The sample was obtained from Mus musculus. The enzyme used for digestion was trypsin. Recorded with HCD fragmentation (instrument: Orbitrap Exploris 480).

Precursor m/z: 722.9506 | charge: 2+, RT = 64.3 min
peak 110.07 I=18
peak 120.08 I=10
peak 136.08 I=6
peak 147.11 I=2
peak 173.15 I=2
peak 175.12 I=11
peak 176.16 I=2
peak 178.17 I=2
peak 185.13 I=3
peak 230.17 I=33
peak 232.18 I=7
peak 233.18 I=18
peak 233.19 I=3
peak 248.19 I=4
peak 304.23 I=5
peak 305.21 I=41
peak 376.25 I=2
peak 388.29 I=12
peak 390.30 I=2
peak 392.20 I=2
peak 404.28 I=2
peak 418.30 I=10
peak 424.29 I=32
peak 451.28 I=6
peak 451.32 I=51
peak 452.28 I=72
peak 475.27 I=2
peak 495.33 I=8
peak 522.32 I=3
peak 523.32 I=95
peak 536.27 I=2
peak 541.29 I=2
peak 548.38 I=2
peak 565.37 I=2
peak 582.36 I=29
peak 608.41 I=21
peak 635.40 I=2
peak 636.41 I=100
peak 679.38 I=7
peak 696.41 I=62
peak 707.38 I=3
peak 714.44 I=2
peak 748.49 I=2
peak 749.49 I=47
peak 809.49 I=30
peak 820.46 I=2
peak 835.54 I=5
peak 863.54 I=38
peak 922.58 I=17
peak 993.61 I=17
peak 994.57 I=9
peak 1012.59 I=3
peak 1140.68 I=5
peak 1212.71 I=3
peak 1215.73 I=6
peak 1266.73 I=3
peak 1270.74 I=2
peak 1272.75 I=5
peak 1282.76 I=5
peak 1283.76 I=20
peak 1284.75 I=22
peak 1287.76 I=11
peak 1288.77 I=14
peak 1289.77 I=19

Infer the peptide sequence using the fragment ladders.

The precursor m/z of 722.9506 at charge 2+ translates to a neutral mass of 1443.887 Da.

With water plus a proton (19.018) as the starting point, the y ladder from the C-terminus reads:
y1 451.32: +432.30 = K(+304.21)
y2 582.36: +131.04 = M
y3 696.41: +114.05 = N
y4 809.49: +113.08 = L/I
y5 922.58: +113.09 = L/I
y6 993.61: +71.03 = A
Remainder from the last y ion to MH+: 451.28 = F with the terminal +304.21

From a start of one proton (1.007), the b ions read from the N-terminal end:
b1 452.28: +451.27 = F with the terminal +304.21
b2 523.32: +71.04 = A
b3 636.41: +113.09 = L/I
b4 749.49: +113.08 = L/I
b5 863.54: +114.05 = N
b6 994.57: +131.03 = M
What is left from the last b ion to MH+ less water: 432.31 = K(+304.21)

We match the spectrum to (tmtpro)-FALINMK(tmtpro), calculated mass 1443.877 Da. Telling L from I takes more than these masses.

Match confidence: 99%
Matched peaks:
m/z 451.32: y1
m/z 582.36: y2
m/z 696.41: y3
m/z 809.49: y4
m/z 922.58: y5
m/z 993.61: y6
m/z 452.28: b1
m/z 523.32: b2
m/z 636.41: b3
m/z 749.49: b4
m/z 863.54: b5
m/z 994.57: b6
m/z 679.38: y3-NH3
m/z 424.29: a1
m/z 495.33: a2
m/z 608.41: a3
m/z 835.54: a5
m/z 714.44: prec-NH3^2+
m/z 185.13: int(AL)
m/z 120.08: immonium F
m/z 305.21: cleaved tag